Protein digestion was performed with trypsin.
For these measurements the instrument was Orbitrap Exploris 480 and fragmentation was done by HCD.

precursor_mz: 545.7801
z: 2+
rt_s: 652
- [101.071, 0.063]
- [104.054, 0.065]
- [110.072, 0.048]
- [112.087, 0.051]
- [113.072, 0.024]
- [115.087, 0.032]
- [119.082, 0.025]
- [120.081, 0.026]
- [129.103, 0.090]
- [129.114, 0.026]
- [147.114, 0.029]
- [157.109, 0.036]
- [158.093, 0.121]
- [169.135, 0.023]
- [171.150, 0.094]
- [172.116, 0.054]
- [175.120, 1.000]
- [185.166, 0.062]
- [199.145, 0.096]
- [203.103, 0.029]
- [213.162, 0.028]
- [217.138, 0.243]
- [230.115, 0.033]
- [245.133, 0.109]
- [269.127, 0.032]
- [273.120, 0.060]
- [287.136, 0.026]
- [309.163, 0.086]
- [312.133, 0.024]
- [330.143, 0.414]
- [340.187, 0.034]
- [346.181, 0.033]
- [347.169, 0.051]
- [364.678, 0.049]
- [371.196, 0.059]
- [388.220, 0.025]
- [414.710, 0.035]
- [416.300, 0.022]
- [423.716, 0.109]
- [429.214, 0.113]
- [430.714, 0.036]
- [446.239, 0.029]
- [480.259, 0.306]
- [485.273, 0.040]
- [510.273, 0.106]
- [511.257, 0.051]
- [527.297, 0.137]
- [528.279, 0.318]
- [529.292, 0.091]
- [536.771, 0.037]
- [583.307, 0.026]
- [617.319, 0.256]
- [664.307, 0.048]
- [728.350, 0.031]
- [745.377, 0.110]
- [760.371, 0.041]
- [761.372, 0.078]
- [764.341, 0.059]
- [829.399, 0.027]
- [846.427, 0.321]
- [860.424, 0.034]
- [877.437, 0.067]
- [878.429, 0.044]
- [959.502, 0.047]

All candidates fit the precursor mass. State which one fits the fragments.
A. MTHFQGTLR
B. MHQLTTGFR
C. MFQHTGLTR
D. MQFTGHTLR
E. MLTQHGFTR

Result: E, MLTQHGFTR.

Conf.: confident, 99%
Fragment annotation:
y1: 175.120
y4: 480.259
y5: 617.319
y5++: 309.163
y6: 745.377
y7: 846.427
y7++: 423.716
y8: 959.502
b2: 245.133
b3: 346.181
y1-H2O: 157.109
y1-NH3: 158.093
y6-NH3: 728.350
y6-NH3++: 364.678
y7-NH3: 829.399
y7-H2O++: 414.710
a2: 217.138
precursor-H2O++: 536.771
internal TQ: 230.115
imm. Q: 101.071
imm. M: 104.054
imm. H: 110.072
imm. R-NH3: 112.087
imm. F: 120.081
imm. R: 129.114